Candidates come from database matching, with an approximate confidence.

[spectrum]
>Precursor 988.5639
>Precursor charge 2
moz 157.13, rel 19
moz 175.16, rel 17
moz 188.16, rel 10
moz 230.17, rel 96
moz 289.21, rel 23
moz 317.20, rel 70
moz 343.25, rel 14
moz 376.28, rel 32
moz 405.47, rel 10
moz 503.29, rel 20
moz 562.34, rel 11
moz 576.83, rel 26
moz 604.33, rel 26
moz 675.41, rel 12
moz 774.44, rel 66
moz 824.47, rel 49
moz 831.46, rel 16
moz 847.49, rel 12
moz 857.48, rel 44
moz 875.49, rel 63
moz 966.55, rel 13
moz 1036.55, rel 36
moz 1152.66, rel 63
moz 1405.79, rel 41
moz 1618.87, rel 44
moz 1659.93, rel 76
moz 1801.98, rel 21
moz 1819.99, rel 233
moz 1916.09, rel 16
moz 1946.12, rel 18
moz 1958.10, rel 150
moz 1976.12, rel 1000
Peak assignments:
mz,ion
376.28,y1
562.34,y3
824.47,y5
1036.55,y7
1659.93,y13
317.20,b1
1152.66,b9
576.83,b9^2
289.21,a1
1976.12,precursor
230.17,whole tag
Proposed sequence: (+229.16)-SPGVTLRPDVYGEK(+229.16)
Match confidence: good, 90%
Theoretical neutral mass: 1975.1144 Da; Precursor mass error: -0.6 ppm; Bonds covered: 5 of 13; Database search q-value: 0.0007; Protein's organism: Homo sapiens; Observed mass: 1975.113 Da

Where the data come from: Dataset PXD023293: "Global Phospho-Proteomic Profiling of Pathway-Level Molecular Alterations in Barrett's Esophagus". Taxonomy: Homo sapiens. Conditions of this sample: material: esophageal biopsy; multiplexed: Barrett's esophagus, paired adjacent normal and non-Barrett's control biopsies. The peptides come from proteins digested with trypsin. MS used: Q Exactive HF-X. Fragments with a clear isotope pattern were recalculated as singly charged ions.